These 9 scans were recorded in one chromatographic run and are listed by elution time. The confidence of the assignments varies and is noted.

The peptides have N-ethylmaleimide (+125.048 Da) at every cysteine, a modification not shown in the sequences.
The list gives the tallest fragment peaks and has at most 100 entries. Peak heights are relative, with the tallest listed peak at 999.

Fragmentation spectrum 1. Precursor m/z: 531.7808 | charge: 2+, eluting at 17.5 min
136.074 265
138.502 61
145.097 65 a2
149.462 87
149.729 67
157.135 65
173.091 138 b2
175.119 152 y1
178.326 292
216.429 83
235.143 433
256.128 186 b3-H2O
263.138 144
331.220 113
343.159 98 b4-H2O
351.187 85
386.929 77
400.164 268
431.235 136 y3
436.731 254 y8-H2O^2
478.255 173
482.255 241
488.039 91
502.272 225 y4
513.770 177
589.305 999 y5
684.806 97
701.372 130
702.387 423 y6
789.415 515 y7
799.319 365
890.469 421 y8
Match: ATTSLSAQQR - 99%

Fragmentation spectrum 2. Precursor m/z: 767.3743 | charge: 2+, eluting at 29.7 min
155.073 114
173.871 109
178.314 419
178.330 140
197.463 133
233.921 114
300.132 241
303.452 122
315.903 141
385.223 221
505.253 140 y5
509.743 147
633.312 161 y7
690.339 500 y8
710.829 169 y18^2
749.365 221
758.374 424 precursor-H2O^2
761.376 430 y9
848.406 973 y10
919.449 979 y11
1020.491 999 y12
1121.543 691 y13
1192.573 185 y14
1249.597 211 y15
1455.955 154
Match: IGGGGATTASAGGAAGMAR - 99%

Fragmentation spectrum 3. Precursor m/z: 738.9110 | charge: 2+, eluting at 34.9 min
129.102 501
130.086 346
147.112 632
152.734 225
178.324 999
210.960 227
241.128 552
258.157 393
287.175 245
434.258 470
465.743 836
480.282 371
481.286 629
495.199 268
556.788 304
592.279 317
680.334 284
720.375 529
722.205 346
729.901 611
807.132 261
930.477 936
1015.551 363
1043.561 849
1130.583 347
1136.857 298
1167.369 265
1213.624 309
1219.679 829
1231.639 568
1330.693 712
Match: unassigned

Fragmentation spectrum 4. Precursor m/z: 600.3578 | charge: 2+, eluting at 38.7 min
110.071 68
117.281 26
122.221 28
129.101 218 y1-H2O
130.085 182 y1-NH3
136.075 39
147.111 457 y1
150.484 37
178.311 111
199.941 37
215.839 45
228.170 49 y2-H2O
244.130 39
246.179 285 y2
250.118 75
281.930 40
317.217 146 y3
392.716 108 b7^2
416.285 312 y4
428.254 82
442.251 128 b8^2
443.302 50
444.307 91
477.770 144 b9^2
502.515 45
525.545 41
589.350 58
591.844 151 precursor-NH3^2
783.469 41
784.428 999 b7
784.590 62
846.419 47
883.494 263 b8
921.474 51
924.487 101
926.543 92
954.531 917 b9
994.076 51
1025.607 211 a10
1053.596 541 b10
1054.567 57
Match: RLGITQDVAVK - 85%

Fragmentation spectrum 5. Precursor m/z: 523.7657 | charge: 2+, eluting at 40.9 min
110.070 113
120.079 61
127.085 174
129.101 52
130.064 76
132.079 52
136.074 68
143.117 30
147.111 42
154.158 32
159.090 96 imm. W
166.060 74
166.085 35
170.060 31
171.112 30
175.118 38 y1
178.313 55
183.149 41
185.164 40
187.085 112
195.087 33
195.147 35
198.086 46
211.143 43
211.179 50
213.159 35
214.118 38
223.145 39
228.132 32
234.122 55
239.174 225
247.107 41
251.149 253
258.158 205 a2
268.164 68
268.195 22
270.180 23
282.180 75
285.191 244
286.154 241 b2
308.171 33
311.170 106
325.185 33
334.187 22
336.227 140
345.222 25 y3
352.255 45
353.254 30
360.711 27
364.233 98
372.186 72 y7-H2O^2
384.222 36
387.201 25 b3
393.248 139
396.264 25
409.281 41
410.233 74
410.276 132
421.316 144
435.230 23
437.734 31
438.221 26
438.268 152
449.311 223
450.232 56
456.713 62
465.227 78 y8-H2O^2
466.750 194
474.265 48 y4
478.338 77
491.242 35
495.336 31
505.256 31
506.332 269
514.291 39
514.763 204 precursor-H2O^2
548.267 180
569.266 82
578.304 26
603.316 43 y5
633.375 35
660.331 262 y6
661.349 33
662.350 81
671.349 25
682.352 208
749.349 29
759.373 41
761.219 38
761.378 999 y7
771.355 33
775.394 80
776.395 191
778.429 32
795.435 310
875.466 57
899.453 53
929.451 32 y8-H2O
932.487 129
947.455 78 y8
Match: VWTGEELGR - 95%
Looks chimeric with: LGVNIGGDATK (2+), giving y1 at 147.111, b2 at 171.112, b3 at 270.180, b4 at 384.222, y5 at 491.242, y6 at 548.267, y7 at 661.349, y8 at 775.394

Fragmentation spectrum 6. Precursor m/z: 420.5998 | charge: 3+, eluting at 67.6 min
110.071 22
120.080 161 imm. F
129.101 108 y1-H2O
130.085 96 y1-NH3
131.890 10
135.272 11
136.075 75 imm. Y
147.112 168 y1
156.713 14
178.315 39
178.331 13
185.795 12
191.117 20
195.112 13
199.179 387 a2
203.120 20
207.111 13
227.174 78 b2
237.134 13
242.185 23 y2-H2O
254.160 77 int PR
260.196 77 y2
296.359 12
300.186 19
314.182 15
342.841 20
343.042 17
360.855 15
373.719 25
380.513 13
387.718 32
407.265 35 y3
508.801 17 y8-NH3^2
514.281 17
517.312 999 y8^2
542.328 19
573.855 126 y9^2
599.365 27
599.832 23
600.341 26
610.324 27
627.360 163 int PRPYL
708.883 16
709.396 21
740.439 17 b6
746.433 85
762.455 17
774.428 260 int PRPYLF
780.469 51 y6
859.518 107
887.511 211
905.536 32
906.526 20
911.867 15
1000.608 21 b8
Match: ILPRPYLFLK - 98%

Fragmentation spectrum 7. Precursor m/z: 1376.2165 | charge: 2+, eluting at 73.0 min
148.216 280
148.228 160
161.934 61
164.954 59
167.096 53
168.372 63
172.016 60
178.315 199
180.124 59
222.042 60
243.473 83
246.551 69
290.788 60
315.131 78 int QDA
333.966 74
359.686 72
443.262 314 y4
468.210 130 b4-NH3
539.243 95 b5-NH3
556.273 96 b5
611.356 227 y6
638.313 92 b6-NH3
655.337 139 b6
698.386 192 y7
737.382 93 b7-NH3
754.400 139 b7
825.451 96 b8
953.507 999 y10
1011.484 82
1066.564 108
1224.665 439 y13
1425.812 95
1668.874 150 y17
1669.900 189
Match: QIQDAVVAGSNPFTVGTIPSASPAPAQK - 90%

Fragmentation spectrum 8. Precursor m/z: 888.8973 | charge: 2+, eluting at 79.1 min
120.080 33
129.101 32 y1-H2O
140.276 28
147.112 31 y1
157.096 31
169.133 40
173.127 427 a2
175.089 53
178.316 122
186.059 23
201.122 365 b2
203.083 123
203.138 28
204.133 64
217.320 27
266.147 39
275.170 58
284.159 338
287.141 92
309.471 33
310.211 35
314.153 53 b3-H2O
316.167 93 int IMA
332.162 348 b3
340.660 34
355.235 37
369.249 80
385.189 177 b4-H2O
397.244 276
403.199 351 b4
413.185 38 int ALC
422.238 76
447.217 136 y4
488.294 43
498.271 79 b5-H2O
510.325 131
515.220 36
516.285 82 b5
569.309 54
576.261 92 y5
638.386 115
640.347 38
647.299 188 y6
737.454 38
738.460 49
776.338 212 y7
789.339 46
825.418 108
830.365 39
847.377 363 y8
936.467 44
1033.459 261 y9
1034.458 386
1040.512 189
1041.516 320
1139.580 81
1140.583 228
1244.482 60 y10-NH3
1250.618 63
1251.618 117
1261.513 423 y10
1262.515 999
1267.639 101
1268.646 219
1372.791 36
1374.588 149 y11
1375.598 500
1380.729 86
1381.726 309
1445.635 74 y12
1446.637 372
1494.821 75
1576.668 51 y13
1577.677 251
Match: SIMALCWAEAENGEK - 99%
Looks chimeric with: SPVIIQVSQGGAAFFAGK (2+), giving y2 at 204.133, y3 at 275.170, b3 at 284.159, b4 at 397.244, y4 at 422.238, b5 at 510.325, y5 at 569.309, b6 at 638.386, y6 at 640.347, b7 at 737.454, y9 at 825.418, y11 at 1040.512, y12 at 1139.580, y13 at 1267.639, y14 at 1380.729

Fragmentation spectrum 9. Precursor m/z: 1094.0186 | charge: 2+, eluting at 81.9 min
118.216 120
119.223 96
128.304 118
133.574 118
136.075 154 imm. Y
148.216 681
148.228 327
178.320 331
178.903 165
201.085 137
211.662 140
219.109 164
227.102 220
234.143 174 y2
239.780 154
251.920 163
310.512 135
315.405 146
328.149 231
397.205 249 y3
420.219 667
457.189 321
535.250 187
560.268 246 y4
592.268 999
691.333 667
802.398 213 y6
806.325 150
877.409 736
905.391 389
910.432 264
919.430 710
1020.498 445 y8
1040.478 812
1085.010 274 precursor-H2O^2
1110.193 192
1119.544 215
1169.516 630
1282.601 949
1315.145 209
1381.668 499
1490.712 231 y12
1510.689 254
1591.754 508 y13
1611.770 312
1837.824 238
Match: YMTSLTNEQVFAELYYSK - 90%

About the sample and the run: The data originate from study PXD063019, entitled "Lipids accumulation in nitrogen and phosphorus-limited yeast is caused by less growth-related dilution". Species listed for the study: Yarrowia lipolytica and Rhodotorula toruloides. Sample conditions: strain: IFO0880; material: cells; method: label-free data-dependent acquisition, Orbitrap Fusion Lumos. Proteins were cut into peptides with trypsin. Precursor fragmentation: HCD.